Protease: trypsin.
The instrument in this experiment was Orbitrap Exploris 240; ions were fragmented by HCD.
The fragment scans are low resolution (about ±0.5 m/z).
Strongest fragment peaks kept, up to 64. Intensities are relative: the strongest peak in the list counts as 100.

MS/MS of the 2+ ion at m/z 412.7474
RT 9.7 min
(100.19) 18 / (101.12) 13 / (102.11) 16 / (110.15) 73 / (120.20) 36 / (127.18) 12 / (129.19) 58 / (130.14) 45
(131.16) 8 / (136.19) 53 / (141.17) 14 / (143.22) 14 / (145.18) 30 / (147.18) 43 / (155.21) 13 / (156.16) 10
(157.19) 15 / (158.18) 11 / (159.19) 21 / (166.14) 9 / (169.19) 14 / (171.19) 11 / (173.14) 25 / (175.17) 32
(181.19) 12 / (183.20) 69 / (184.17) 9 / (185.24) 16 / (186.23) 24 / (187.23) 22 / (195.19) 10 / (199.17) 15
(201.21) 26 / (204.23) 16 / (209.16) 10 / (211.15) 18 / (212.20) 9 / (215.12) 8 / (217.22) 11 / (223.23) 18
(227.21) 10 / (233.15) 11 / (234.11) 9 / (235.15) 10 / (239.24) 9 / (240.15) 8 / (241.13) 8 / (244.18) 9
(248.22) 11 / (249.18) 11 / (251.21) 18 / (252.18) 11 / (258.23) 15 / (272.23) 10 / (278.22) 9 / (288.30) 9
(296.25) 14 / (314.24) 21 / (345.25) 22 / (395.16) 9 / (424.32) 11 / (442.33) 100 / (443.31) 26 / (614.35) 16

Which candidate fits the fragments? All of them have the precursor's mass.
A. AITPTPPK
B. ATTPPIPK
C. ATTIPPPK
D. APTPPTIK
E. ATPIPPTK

Answer: E
Matched b and y fragment ions: 4 for A, 4 for B, 3 for C, 3 for D and 6 for E.

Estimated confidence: very strong
Explained peaks:
147.18  y1
248.22  y2
345.25  y3
442.33  y4
173.14  b2
129.19  y1-H2O
155.21  b2-H2O
145.18  a2
443.31  y4 iso1